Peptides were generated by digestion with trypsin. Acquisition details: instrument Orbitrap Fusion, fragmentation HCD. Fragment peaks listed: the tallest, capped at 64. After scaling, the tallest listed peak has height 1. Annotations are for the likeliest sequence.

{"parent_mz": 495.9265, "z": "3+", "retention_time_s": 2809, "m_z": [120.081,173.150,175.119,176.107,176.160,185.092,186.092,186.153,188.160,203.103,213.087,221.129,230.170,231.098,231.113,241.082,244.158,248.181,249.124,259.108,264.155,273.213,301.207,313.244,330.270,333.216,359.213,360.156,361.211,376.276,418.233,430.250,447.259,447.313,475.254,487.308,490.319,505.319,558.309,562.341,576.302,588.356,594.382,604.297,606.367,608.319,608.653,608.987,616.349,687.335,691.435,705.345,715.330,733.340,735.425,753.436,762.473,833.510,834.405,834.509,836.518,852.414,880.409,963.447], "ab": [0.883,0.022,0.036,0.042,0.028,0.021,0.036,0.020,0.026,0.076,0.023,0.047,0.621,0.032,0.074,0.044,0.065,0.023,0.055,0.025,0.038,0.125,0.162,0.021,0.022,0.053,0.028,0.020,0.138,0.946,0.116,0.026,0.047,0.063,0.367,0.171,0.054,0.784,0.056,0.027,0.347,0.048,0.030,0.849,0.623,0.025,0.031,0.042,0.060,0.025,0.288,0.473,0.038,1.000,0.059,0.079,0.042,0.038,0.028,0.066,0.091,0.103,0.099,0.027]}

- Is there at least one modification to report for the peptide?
  Yes, it bears a TMT 6/10/11-plex tag on the N-terminus and a TMT 6/10/11-plex tag on K9.

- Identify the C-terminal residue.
  Lysine [K].

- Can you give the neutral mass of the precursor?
  1484.758 Da, calculated as (m/z − 1.00728) × 3.

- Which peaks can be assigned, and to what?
  - 376.276: y1
- 505.319: y2
- 606.367: y3
- 753.436: y4
- 361.211: b1
- 418.233: b2
- 475.254: b3
- 604.297: b4
- 733.340: b5
- 880.409: b6
- 487.308: y2-18
- 244.158: y2-18^2
- 588.356: y3-18
- 735.425: y4-18
- 715.330: b5-18
- 963.447: b7-18
- 333.216: a1
- 447.259: a3
- 576.302: a4
- 705.345: a5
- 852.414: a6
- 203.103: internal TE-28
- 213.087: internal TE-18
- 221.129: internal FT-28
- 231.098: internal TE
- 231.113: internal FT-18
- 249.124: internal FT
- 120.081: F immonium
- 230.170: cleaved tag

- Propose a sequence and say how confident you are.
  [TMT6plex]-MGGEEFTEK[TMT6plex]
Posterior probability: 0.99
Not ruled out: n/a

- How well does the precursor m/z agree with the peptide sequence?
  The error is -0.7 ppm, given a calculated m/z of 495.9268.

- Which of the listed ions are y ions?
  y1, y2, y3 and y4.

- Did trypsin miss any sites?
  There are none.